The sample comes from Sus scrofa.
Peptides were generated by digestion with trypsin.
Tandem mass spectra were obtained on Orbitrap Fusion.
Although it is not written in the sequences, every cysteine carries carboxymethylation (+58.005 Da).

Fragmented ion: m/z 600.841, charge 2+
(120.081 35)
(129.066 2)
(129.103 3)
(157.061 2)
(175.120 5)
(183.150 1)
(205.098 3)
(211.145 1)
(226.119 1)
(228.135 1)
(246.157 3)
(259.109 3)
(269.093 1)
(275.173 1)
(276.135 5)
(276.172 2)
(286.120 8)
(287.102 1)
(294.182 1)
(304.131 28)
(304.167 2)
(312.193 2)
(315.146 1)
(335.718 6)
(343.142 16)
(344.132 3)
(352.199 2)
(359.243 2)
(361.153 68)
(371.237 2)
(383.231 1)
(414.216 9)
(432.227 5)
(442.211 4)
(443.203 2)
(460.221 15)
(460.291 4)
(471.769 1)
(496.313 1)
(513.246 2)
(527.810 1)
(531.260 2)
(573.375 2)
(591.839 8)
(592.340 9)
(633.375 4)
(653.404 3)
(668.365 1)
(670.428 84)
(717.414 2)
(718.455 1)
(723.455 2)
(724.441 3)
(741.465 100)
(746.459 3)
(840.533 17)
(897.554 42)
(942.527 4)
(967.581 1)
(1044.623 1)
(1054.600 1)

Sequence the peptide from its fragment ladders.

Converting the precursor at m/z 600.841 (2+) to neutral mass gives 1199.667 Da.

y fragments, read from the C-terminus, starting with one water and one proton (19.018):
y1 175.120: +156.102 = R
y2 246.157: +71.037 = A
y3 359.243: +113.086 = L/I
y4 460.291: +101.048 = T
y5 573.375: +113.084 = L/I
y6 670.428: +97.053 = P
y7 741.465: +71.037 = A
y8 840.533: +99.068 = V
y9 897.554: +57.021 = G
y10 1044.623: +147.069 = F
MH+ exceeds the last y ion by 156.05, corresponding to Q with the terminal +27.99

The b ions, taken from the N-terminus, build up from a proton (1.007):
b1 157.061: +156.054 = Q with the terminal +27.99
b2 304.131: +147.070 = F
b3 361.153: +57.022 = G
b4 460.221: +99.068 = V
b5 531.260: +71.039 = A

Calculated mass 1199.666 Da; matched peptide (fo)-QFGVAPLTIAR. Caveat: nothing in these steps tells L from I.

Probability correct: 85%
Peaks accounted for: 120.081 immonium F, 129.066 a1, 157.061 b1, 175.120 y1, 183.150 int(PL-CO), 205.098 int(FG), 211.145 int(PL), 228.135 int(GVA), 246.157 y2, 276.135 a2, 286.120 b2-H2O, 287.102 b2-NH3, 294.182 int(PLT-H2O), 304.131 b2, 304.167 int(FGV), 312.193 int(PLT), 335.718 y6 2+, 343.142 b3-H2O, 359.243 y3, 361.153 b3, 371.237 y7 2+, 383.231 int(APLT), 432.227 a4, 442.211 b4-H2O, 460.221 b4, 460.291 y4, 496.313 int(PLTIA), 513.246 b5-H2O, 531.260 b5, 573.375 y5, 591.839 precursor-H2O 2+, 592.340 precursor-H2O 2+ isotope, 653.404 y6-NH3, 670.428 y6, 723.455 y7-H2O, 724.441 y7-NH3, 741.465 y7, 840.533 y8, 897.554 y9, 1044.623 y10